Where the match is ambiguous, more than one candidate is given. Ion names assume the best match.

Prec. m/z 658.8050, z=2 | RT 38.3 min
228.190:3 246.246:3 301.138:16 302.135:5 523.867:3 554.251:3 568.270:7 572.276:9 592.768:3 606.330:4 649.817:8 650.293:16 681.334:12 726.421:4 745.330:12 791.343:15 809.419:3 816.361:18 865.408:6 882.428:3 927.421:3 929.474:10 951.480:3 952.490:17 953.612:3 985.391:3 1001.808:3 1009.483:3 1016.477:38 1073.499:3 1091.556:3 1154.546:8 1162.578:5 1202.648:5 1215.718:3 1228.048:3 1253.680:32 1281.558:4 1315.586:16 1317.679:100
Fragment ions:
y9-H2O^2+ 568.270
b5 572.276
parent-NH3^2+ 650.293
y5-CH4SO 681.334
y5 745.330
b7 816.361
y8-CH4SO 952.490
y8 1016.477
Top candidate: YHSLAPM(ox)YYR
Reliability: 90%
Alternative assignments: nothing close
Modifications: oxidation on M7
Formula: C61H85N15O16S
Theoretical neutral mass: 1315.6019 Da
Error: -4.9 ppm
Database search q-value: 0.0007
Observed mass: 1315.595 Da
Residues the ladder does not order: Y1-H2, S3-A5, P6-M7, Y8-R10

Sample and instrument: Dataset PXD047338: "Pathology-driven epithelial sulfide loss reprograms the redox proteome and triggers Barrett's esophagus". Origin (species): Homo sapiens. Experimental condition: material: esophageal biopsy. Proteins were digested with trypsin. MS instrument: timsTOF Pro 2.